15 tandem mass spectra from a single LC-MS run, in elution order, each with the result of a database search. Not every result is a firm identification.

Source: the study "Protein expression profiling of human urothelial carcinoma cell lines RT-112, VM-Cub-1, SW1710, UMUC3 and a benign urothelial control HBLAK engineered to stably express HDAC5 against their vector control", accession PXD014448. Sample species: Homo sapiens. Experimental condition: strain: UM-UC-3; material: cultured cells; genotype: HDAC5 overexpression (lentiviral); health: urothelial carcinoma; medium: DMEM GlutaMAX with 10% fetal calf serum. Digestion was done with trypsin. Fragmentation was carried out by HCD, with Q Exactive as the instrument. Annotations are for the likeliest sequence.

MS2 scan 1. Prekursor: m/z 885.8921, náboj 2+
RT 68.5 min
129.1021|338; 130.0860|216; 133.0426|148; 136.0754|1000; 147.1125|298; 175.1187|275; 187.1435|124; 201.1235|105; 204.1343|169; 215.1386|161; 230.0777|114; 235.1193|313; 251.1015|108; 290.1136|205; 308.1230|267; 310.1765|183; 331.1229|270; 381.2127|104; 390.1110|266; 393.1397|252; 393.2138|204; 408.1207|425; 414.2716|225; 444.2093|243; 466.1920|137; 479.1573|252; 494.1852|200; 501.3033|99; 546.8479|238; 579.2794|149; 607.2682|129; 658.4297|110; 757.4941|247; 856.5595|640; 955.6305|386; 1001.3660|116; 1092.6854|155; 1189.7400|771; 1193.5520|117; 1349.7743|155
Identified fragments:
147.1125	y1 +K
310.1765	y2 +Y
381.2127	y3 +A
1193.5520	y10
408.1207	b3 +C[Pyro-carbamidomethyl]TY
479.1573	b4 +A
1001.3660	b9
129.1021	y1-H2O
130.0860	y1-NH3
390.1110	b3-H2O
136.0754	imm(Y)
Call: C[Pyro-carbamidomethyl]TYAVGNHDFIEAYK [moderate]

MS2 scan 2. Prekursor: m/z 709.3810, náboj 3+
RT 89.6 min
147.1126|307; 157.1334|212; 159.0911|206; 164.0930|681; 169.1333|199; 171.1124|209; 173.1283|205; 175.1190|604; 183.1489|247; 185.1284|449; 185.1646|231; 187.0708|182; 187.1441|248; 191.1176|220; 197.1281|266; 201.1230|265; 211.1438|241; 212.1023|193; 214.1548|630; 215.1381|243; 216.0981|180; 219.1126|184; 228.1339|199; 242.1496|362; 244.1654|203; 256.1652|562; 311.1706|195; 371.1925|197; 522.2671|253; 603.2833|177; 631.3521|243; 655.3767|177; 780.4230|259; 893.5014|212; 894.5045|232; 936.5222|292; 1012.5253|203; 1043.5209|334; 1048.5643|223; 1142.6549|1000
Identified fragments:
175.1190	y1 +R
1142.6549	y11
171.1124	b1 +[Carbamidomethyl]-L
242.1496	b2 +A
371.1925	b3 +E
631.3521	b5 +FL
214.1548	a2
311.1706	internal PNV
Call: [Carbamidomethyl]-LAEFLSEHPNVTLTISAAR [low]

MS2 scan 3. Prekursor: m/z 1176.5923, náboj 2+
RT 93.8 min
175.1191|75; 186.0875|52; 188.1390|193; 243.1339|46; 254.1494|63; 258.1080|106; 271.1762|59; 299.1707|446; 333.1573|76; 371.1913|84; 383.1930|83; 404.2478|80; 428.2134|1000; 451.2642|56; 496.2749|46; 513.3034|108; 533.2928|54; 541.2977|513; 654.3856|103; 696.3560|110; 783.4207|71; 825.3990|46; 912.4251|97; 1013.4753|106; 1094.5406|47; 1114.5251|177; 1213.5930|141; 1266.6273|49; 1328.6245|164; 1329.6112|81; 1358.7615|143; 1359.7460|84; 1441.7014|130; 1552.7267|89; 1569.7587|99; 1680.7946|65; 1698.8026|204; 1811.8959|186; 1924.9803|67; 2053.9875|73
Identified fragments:
404.2478	y3 +KEK
533.2928	y4 +E
696.3560	y5 +Y
825.3990	y6 +E
912.4251	y7 +S
1013.4753	y8 +T
1114.5251	y9 +T
1213.5930	y10 +V
1328.6245	y11 +D
1441.7014	y12 +L
1569.7587	y13 +Q
1698.8026	y14 +E
1811.8959	y15 +I
1924.9803	y16 +I
299.1707	b2 +[Carbamidomethyl]-IQ
428.2134	b3 +E
541.2977	b4 +I
654.3856	b5 +I
783.4207	b6 +E
1552.7267	y13-NH3
1680.7946	y14-H2O
1094.5406	b18-H2O^2
271.1762	a2
513.3034	a4
243.1339	internal EI
258.1080	internal QE
371.1913	internal QEI
Call: [Carbamidomethyl]-IQEIIEQLDVTTSEYEKEK [moderate]

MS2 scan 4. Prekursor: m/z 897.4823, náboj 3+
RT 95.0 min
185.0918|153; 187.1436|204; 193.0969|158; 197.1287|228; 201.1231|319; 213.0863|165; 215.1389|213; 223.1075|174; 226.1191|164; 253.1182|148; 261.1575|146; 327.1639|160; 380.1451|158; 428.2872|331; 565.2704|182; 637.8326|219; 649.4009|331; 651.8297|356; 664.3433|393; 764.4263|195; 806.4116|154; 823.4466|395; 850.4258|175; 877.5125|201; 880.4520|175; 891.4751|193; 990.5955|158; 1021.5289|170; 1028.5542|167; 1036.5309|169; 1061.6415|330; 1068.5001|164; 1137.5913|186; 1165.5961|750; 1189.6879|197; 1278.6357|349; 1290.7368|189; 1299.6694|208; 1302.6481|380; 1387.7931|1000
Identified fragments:
649.4009	y5
764.4263	y6 +D
877.5125	y7 +L
990.5955	y8 +L
1061.6415	y9 +A
1189.6879	y10 +Q
1290.7368	y11 +T
1387.7931	y12 +P
823.4466	b8
880.4520	b9 +G
1165.5961	b12 +VGE
1302.6481	b13 +H
651.8297	b13^2
850.4258	b17^2
806.4116	b8-NH3
1137.5913	a12
891.4751	precursor-NH3^3
187.1436	internal TI-CO
197.1287	internal PV
215.1389	internal TI
261.1575	internal IF
327.1639	internal PTQ
Call: RPVINAGDGVGEHPTQALLDIFTIR isolated at M+1 [high]
Taxon: Homo sapiens | Order taken from the database: R1-D8, V10-E12, I21-R25

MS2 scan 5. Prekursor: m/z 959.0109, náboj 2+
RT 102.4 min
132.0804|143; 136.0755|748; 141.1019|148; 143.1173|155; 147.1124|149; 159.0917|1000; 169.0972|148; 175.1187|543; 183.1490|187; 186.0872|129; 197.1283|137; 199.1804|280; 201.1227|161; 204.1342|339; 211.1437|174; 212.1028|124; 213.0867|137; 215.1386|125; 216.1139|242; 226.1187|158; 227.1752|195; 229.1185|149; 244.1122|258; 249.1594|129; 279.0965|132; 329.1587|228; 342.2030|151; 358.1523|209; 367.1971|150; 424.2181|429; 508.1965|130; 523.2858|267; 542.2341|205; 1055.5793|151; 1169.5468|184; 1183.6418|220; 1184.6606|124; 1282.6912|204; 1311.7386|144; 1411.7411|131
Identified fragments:
175.1187	y1 +R
1055.5793	y8
1183.6418	y9 +Q
1282.6912	y10 +V
1411.7411	y11 +E
227.1752	b2 +LL
342.2030	b3 +D
199.1804	a2
136.0755	imm(Y)
Call: LLDYEVQQYYILTVR isolated at M+1 [very high]
Taxon: Homo sapiens | Order taken from the database: Q8-V14

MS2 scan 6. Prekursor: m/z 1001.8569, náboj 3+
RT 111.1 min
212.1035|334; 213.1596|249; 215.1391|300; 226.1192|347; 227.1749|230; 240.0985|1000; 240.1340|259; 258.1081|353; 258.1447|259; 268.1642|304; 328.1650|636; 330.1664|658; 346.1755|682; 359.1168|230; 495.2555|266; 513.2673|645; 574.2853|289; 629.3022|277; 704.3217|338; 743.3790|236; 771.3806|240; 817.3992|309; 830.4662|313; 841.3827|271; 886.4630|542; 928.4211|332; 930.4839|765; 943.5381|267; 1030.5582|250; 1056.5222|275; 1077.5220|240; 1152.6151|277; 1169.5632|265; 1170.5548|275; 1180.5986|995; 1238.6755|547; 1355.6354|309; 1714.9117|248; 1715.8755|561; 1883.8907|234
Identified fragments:
830.4662	y7
943.5381	y8 +I
1238.6755	y11 +SHA
1715.8755	y16
1180.5986	y22^2
1883.8907	y18-H2O
268.1642	b3-H2O
513.2673	b6-H2O
240.1340	internal GSL-H2O
258.1447	internal GSL
328.1650	internal PTF-H2O
346.1755	internal PTF
Call: ALTTGSLPTFIDAGSN[Deamidated]FASHAIVEDNLIK [low]; alternatively ALTTGSLPTFIDAGSNFASHAIVEDNLIK isolated at M+1 [very low]

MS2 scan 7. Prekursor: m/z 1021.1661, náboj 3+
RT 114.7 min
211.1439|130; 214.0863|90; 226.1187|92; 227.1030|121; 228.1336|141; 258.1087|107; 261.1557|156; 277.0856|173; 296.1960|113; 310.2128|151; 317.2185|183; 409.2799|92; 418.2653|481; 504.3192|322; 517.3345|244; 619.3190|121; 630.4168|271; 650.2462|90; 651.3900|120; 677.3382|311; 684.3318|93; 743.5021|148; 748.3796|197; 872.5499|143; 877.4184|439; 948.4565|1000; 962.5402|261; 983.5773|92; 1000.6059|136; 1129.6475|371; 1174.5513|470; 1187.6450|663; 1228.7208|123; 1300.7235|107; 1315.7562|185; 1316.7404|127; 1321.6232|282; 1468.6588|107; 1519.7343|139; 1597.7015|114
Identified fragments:
317.2185	y3 +GIK
418.2653	y4 +T
517.3345	y5 +V
630.4168	y6 +L
743.5021	y7 +I
872.5499	y8 +E
1000.6059	y9 +Q
1129.6475	y10 +E
1228.7208	y11 +V
1315.7562	y12 +S
983.5773	y9-NH3
677.3382	b6-H2O
748.3796	b7-H2O
877.4184	b8-H2O
948.4565	b9-H2O
1174.5513	b11-H2O
1321.6232	b12-H2O
1468.6588	b13-H2O
1597.7015	b14-H2O
211.1439	internal PI
227.1030	internal PE
258.1087	internal EQ
277.0856	internal M[Oxidation]E
619.3190	internal PIHAEA
650.2462	internal PEFM[Oxidation]E
Call: Q[Deamidated]FAPIHAEAPEFM[Oxidation]EMSVEQEILVTGIK [high]
Mass error: -1.9 ppm | Taxon: Homo sapiens | Order taken from the database: Q1-M15, G25-K27

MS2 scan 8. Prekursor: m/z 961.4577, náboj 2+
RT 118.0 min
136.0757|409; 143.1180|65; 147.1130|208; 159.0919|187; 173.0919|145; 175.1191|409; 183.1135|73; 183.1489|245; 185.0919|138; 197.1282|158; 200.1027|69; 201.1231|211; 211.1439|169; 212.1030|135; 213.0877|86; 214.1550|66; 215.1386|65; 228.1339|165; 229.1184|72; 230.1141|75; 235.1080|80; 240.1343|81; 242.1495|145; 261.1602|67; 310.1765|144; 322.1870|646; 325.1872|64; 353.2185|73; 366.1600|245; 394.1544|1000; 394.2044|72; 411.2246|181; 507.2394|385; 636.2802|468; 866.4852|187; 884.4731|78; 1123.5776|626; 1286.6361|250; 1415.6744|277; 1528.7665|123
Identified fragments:
175.1191	y1 +R
322.1870	y2 +F
1123.5776	y9
1286.6361	y10 +Y
1415.6744	y11 +E
1528.7665	y12 +L
394.1544	b3 +C[Pyro-carbamidomethyl]IH
507.2394	b4 +L
636.2802	b5 +E
366.1600	a3
183.1489	internal PL-CO
211.1439	internal PL
136.0757	imm(Y)
Call: C[Pyro-carbamidomethyl]IHLEYPLLAEYDFR [low]

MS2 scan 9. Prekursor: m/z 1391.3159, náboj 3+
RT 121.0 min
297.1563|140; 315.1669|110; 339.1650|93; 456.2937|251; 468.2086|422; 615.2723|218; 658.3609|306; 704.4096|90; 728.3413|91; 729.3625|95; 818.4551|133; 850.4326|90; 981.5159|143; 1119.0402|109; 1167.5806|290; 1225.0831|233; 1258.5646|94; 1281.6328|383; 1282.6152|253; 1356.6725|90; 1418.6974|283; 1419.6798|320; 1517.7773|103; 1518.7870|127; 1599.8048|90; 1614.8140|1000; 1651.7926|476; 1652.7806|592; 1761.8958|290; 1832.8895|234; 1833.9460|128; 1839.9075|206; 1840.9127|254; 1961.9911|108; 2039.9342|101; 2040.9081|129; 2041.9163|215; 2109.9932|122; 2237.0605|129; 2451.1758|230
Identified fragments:
456.2937	y4
704.4096	y6 +FT
818.4551	y7 +N
981.5159	y8 +Y
1167.5806	y9 +W
1281.6328	y10 +N
1418.6974	y11 +H
1517.7773	y12 +V
1614.8140	y13 +P
1761.8958	y14 +F
1832.8895	y15 +A
1961.9911	y16 +E
2237.0605	y19 +GAF
1119.0402	y19^2
1225.0831	y21^2 +PD
1419.6798	y24^2 +TQC[Carbamidomethyl]
315.1669	b4
297.1563	b4-H2O
1518.7870	y12 13C
Call: GGVTENTSYYIFTQC[Carbamidomethyl]PDGAFEAFPVHNWYNFTPLAR isolated at M+2 [high]; alternatively GGVTEN[Deamidated]TSYYIFTQC[Carbamidomethyl]PDGAFEAFPVHNWYNFTPLAR isolated at M+1 [very low]
Taxon: Homo sapiens | Order taken from the database: G1-T4, E5-F12, T13-C15, P16-D17, G18-F20, F31-T32, P33-R36

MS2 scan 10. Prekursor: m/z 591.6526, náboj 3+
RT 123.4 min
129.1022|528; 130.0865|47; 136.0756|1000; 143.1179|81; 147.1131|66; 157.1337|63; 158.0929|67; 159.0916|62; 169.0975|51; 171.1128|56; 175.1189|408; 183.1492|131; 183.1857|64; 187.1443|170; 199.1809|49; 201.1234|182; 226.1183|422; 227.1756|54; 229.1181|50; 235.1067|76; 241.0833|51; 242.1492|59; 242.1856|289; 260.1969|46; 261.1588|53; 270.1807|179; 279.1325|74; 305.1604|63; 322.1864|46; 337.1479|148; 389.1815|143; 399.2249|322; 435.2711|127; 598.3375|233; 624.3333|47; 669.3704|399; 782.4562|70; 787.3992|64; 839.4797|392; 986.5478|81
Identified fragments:
175.1189	y1 +R
322.1864	y2 +F
435.2711	y3 +L
598.3375	y4 +Y
669.3704	y5 +A
782.4562	y6 +L
839.4797	y7 +G
986.5478	y8 +F
270.1807	b2 +[Carbamidomethyl]-VI
399.2249	b3 +E
624.3333	b5 +PQ
787.3992	b6 +Y
158.0929	y1-NH3
305.1604	y2-NH3
129.1022	a1
242.1856	a2
143.1179	internal GL-CO
171.1128	internal GL
226.1183	internal PQ
235.1067	internal AY
242.1492	internal GLA
261.1588	internal LF
389.1815	internal PQY
136.0756	imm(Y)
Call: [Carbamidomethyl]-VIEPQYFGLAYLFR [moderate]

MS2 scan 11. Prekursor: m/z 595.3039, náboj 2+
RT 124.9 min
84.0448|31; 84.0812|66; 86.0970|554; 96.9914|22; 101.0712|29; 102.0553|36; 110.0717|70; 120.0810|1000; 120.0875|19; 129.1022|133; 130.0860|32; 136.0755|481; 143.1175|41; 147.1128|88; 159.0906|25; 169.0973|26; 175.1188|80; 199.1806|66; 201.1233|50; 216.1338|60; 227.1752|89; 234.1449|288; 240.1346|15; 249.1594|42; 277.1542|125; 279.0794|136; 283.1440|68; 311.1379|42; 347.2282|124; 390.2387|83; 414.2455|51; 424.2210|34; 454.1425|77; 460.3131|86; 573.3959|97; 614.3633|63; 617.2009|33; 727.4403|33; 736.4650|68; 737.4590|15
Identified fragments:
147.1128	y1 +K
234.1449	y2 +S
347.2282	y3 +I
460.3131	y4 +L
573.3959	y5 +L
736.4650	y6 +Y
454.1425	b3 +C[Pyro-carbamidomethyl]YF
617.2009	b4 +Y
129.1022	y1-H2O
130.0860	y1-NH3
216.1338	y2-H2O
279.0794	a2
199.1806	internal LL-CO
201.1233	internal IS
227.1752	internal LL
249.1594	internal YL-CO
277.1542	internal YL
283.1440	internal YF-CO
311.1379	internal YF
390.2387	internal YLL
424.2210	internal FYL
84.0812	imm(K-NH3)
86.0970	imm(L/I)
120.0810	imm(F)
136.0755	imm(Y)
Call: C[Pyro-carbamidomethyl]YFYLLISK [moderate]

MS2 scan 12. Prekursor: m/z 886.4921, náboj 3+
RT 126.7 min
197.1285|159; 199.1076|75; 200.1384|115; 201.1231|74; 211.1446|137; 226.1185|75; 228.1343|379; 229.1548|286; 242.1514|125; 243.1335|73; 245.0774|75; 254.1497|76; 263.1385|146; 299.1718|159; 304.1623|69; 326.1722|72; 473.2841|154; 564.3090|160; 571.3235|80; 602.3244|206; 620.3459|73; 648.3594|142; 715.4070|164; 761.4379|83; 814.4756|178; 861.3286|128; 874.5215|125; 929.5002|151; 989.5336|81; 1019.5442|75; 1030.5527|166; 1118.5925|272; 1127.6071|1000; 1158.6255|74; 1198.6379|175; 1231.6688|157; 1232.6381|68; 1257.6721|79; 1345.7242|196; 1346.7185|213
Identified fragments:
473.2841	y4
602.3244	y5 +E
715.4070	y6 +L
814.4756	y7 +V
929.5002	y8 +D
1030.5527	y9 +T
1127.6071	y10 +P
564.3090	y10^2
1198.6379	y11 +A
648.3594	b5
761.4379	b6 +I
874.5215	b7 +L
989.5336	b8 +D
1118.5925	b9 +E
1231.6688	b10 +L
1345.7242	b11 +N
1019.5442	b18-NH3^2
1232.6381	b22-H2O^2
199.1076	internal PT
200.1384	internal LN-CO
228.1343	internal LN
243.1335	internal EL
245.0774	internal DE
299.1718	internal NLA
1346.7185	b11 13C
Call: KGYWIILDELNLAPTDVLEALNR isolated at M+1 [high]
Taxon: Homo sapiens | Order taken from the database: K1-I5, A20-R23

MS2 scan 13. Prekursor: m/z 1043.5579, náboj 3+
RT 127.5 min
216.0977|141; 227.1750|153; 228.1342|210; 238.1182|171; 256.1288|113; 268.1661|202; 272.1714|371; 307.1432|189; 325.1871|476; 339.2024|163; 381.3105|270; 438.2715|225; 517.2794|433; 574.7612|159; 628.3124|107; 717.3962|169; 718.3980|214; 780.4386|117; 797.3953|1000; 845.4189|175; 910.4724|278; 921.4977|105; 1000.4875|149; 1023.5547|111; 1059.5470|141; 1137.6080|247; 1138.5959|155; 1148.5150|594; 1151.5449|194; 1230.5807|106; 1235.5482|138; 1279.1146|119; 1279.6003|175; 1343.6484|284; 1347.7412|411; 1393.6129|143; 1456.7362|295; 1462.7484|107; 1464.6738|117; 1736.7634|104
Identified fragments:
797.3953	y7
910.4724	y8 +I
1023.5547	y9 +L
1137.6080	y10 +N
1347.7412	y12 +PL
227.1750	b2 +LL
921.4977	b8
1343.6484	b12
1456.7362	b13 +I
216.0977	internal AGS
325.1871	internal PLN
438.2715	internal IPLN
Call: LLETIDVHSGYDIPLNPLNLIPFYAGSR isolated at M+1 [moderate]; alternatively LLETIDVHSGYDIPLN[Deamidated]PLNLIPFYAGSR [very low]
Taxon: Homo sapiens

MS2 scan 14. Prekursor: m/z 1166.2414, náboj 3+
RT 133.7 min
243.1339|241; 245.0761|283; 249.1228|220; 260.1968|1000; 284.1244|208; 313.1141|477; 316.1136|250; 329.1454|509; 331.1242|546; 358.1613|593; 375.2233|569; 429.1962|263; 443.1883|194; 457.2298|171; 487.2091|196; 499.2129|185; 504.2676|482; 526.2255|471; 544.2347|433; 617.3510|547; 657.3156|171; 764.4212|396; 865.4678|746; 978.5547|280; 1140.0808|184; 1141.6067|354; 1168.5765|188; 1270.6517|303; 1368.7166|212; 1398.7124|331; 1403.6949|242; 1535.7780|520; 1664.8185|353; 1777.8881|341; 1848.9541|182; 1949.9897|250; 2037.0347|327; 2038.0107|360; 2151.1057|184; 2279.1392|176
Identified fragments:
260.1968	y2 +LK
375.2233	y3 +D
504.2676	y4 +E
617.3510	y5 +L
764.4212	y6 +F
865.4678	y7 +T
978.5547	y8 +I
1141.6067	y9 +Y
1270.6517	y10 +E
1398.7124	y11 +Q
1535.7780	y12 +H
1664.8185	y13 +E
1777.8881	y14 +L
1848.9541	y15 +A
1949.9897	y16 +T
2037.0347	y17 +S
2279.1392	y19 +EL
1140.0808	y19^2
1403.6949	y24^2
329.1454	b3 +[Carbamidomethyl]-GVD
443.1883	b4 +N
544.2347	b5 +T
526.2255	b5-H2O
243.1339	internal EL
245.0761	internal DE
249.1228	internal TF
313.1141	internal DNT-H2O
316.1136	internal ADE
331.1242	internal DNT
358.1613	internal DEL
429.1962	internal ADEL
457.2298	internal DELV
Call: [Carbamidomethyl]-GVDNTFADELVELSTALEHQEYITFLEDLK [moderate]

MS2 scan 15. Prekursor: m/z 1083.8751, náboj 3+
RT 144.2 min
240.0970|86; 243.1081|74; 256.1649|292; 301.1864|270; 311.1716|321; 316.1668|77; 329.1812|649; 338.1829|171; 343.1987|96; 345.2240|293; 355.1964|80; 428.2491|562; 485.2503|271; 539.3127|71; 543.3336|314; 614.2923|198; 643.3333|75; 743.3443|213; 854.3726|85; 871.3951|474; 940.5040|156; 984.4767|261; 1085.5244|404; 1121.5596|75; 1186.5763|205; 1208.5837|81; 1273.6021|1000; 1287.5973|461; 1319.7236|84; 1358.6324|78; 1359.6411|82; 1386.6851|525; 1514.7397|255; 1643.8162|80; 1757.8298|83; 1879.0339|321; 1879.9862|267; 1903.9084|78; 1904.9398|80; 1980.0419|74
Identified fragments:
338.1829	y2 +YR
485.2503	y3 +F
614.2923	y4 +E
871.3951	y6 +QE
984.4767	y7 +I
1085.5244	y8 +T
1186.5763	y9 +T
1273.6021	y10 +S
1386.6851	y11 +L
1514.7397	y12 +Q
1903.9084	y15 +FNQ
329.1812	b3 +NTL
428.2491	b4 +V
854.3726	y6-NH3
311.1716	b3-H2O
301.1864	a3
243.1081	internal NQ
343.1987	internal TIQ
Call: NTLVVSFVDLEQFNQQLSTTIQEEFYR isolated at M+1 [moderate]; alternatively NTLVVSFVDLEQFN[Deamidated]QQLSTTIQEEFYR [very low]